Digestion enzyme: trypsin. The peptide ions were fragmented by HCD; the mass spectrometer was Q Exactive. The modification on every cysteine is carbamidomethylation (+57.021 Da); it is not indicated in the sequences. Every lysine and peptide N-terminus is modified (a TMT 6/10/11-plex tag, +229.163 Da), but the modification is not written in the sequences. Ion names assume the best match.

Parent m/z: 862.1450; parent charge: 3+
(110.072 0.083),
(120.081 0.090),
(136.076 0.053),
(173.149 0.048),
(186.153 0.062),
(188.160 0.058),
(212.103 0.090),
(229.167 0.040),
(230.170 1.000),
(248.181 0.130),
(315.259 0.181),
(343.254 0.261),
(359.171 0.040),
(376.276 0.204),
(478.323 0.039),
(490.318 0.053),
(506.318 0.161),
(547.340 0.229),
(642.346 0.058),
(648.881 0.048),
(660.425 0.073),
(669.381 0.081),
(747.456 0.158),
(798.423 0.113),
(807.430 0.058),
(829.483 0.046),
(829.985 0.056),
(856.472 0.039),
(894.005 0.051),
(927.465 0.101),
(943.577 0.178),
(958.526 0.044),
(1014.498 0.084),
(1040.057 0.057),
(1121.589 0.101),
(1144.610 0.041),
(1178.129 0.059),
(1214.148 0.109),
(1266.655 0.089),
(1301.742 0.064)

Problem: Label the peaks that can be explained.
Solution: 376.276 y1 +K | 490.318 y2 +N | 547.340 y3 +G | 660.425 y4 +I | 747.456 y5 +S | 943.577 y7 +PV | 1301.742 y10 +PNF | 829.483 y13 2+ +SLR | 894.005 y14 2+ +E | 958.526 y15 2+ +E | 1040.057 y16 2+ +Y | 1121.589 y17 2+ +Y | 343.254 b1 +L | 506.318 b2 +Y | 669.381 b3 +Y | 798.423 b4 +E | 927.465 b5 +E | 1014.498 b6 +S | 642.346 b8 2+ +LR | 1266.655 b8-NH3 | 315.259 a1 | 478.323 a2 | 856.472 precursor-NH3 3+ | 212.103 int PN | 359.171 int PNF | 120.081 F immonium | 136.076 Y immonium | 230.170 whole tag | 829.985 y13 2+ M+1

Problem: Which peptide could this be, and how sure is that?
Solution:
1. LYYEESLRPNFPVSIGNK (0.99)

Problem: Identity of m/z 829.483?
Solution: m/z: 829.483 | Ion: y13 2+ | Description: the last 13 residues (SLRPNFPVSIGNK), charge 2+

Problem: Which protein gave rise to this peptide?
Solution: Complement factor H (Cfh, P06909), residues 335 to 352 (shared; other genes: 1).